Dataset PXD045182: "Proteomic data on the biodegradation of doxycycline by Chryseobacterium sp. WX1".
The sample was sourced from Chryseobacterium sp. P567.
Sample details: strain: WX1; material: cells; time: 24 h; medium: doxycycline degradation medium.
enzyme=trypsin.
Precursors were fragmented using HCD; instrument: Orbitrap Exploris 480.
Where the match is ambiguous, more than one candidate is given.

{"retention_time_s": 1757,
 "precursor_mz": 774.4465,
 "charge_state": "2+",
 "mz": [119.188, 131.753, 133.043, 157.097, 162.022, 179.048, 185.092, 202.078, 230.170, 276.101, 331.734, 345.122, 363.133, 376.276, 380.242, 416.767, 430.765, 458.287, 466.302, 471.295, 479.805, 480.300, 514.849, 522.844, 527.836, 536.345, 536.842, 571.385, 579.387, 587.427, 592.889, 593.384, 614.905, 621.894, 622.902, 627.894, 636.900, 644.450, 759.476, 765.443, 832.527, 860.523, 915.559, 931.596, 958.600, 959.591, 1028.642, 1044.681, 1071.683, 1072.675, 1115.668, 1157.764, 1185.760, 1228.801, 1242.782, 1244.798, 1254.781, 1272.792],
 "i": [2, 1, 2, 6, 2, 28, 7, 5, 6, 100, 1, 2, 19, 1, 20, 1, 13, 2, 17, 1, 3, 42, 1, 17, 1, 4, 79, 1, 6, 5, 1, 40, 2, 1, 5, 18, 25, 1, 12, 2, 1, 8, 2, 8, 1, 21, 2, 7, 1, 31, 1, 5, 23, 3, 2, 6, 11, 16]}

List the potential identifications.
(tmt)-K(tmt)GDTVLLSPC(cam)
Chance of being right: 99%

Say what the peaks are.
276.101 (y2), 536.842 (b6^2), 480.300 (b5^2), 593.384 (b7^2), 1072.675 (b6), 179.048 (y1), 636.900 (b8^2), 1185.760 (b7), 959.591 (b5), 363.133 (y3), 627.894 (b8-H2O^2), 1272.792 (b8), 759.476 (b3), 1254.781 (b8-H2O), 931.596 (a5), 860.523 (b4), 185.092 (SP internal), 1044.681 (a6), 1244.798 (a8), 157.097 (SP-CO internal), 230.170 (tag ion), 1157.764 (a7), 587.427 (b1), 133.043 (imm C(cam)), 765.443 (precursor-H2O^2), 345.122 (y3-H2O), 832.527 (a4), 471.295 (b5-H2O^2), 527.836 (b6-H2O^2), 644.450 (b2)

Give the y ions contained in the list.
y1, y2 and y3.